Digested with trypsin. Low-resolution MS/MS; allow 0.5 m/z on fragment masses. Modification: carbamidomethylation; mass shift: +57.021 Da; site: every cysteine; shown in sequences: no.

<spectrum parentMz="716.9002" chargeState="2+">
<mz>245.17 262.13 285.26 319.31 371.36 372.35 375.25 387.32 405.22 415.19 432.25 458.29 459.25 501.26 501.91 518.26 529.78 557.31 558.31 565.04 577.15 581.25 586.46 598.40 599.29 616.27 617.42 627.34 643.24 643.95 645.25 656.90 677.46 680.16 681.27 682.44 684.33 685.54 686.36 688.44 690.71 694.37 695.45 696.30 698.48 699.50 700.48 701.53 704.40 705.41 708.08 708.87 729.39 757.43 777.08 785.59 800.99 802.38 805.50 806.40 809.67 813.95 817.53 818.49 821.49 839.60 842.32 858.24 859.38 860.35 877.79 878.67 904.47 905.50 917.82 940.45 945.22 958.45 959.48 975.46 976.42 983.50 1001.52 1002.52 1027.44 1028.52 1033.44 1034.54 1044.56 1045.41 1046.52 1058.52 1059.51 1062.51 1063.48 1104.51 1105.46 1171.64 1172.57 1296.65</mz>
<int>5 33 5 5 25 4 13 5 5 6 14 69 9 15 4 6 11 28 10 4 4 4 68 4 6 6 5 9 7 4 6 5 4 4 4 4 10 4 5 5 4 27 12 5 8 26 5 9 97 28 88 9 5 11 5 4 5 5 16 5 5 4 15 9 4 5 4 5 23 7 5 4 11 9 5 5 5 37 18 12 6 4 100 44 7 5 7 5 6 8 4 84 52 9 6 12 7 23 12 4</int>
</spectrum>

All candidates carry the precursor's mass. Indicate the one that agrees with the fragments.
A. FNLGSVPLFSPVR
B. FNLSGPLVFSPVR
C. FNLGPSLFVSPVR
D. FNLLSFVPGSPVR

C: FNLGPSLFVSPVR.

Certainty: 99%
Peaks accounted for: 245.17 (b2-17), 262.13 (b2), 371.36 (y3), 372.35 (y3+i), 375.25 (b3), 415.19 (b4-17), 432.25 (b4), 458.29 (y4), 459.25 (y4+i), 501.26 (a5 or y9^2), 529.78 (y10^2), 557.31 (y5), 558.31 (y5+i), 586.46 (y11^2), 598.40 (b6-18), 599.29 (b6-17), 616.27 (b6), 686.36 (y6-18), 704.40 (y6), 705.41 (y6+i), 708.08 (precursor-18^2), 729.39 (b7), 817.53 (y7), 818.49 (y7+i), 859.38 (b8-17), 860.35 (b8-17+i), 904.47 (y8), 975.46 (b9), 976.42 (b9+i), 983.50 (y9-18), 1001.52 (y9), 1002.52 (y9+i), 1044.56 (b10-18), 1058.52 (y10), 1059.51 (y10+i), 1062.51 (b10), 1063.48 (b10+i), 1171.64 (y11), 1172.57 (y11+i)